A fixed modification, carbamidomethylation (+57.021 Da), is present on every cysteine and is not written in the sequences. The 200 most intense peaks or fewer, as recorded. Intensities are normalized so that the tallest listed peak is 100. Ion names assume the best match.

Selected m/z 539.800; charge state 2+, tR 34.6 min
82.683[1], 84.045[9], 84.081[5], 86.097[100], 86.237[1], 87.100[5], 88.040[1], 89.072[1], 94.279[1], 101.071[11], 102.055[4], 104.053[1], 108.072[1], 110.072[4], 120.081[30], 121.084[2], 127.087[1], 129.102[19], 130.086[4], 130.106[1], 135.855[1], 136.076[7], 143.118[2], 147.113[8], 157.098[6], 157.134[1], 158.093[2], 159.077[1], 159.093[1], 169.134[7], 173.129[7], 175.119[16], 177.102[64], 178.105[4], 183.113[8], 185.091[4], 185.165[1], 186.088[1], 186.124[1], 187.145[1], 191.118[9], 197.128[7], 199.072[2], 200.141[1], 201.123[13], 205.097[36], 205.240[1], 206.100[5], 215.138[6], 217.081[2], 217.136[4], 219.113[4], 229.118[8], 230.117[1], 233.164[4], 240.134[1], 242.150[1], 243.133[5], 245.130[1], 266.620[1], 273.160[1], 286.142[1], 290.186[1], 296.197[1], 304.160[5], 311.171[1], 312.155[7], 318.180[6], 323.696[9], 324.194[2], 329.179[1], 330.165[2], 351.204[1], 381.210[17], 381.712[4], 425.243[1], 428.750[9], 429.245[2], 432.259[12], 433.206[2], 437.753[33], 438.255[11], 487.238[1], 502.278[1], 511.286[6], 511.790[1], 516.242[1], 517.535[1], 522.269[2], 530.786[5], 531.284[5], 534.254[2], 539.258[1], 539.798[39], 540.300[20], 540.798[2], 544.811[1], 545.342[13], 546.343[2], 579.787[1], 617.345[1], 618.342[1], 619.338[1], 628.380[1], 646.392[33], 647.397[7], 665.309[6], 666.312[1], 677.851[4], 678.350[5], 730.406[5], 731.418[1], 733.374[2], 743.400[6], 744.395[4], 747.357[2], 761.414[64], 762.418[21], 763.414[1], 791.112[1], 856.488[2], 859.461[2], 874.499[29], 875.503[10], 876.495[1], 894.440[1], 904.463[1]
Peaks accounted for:
84.045 imm. E-H2O
84.081 imm. K-NH3
86.097 imm. L/I
87.100 imm. L/I M+1
88.040 imm. D
102.055 imm. E
120.081 imm. F
121.084 imm. F M+1
158.093 y1-NH3
175.119 y1
177.102 a2
178.105 a2 M+1
187.145 TL-CO internal
197.128 TL-H2O internal
199.072 DT-H2O internal
201.123 ID-CO internal
205.097 b2
206.100 b2 M+1
215.138 TL internal
217.081 DT internal
229.118 ID internal
290.186 a3
304.160 y2
312.155 IDT-H2O internal
318.180 b3
323.696 y5^2
330.165 IDT internal
381.210 y6^2
381.712 y6^2 M+1
428.750 y7-H2O^2
429.245 y7-NH3^2
432.259 y3
433.206 b4
437.753 y7^2
438.255 y7^2 M+1
502.278 y8-H2O^2
511.286 y8^2
511.790 y8^2 M+1
516.242 b5-H2O
530.786 parent-H2O^2
531.284 parent-H2O^2 M+1
534.254 b5
539.798 parent^2
540.300 parent^2 M+1
540.798 parent^2 M+2
545.342 y4
546.343 y4 M+1
628.380 y5-H2O
646.392 y5
647.397 y5 M+1
743.400 y6-H2O
761.414 y6
762.418 y6 M+1
763.414 y6 M+2
856.488 y7-H2O
874.499 y7
875.503 y7 M+1
904.463 b8
Interpretation: GFIDTLKER (very high)
PTMs: none; Formula: C48H79N13O15; Explained intensity: 79%; Bonds covered: 8 of 8; Observed mass: 1077.585 Da

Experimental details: The digestion used trypsin.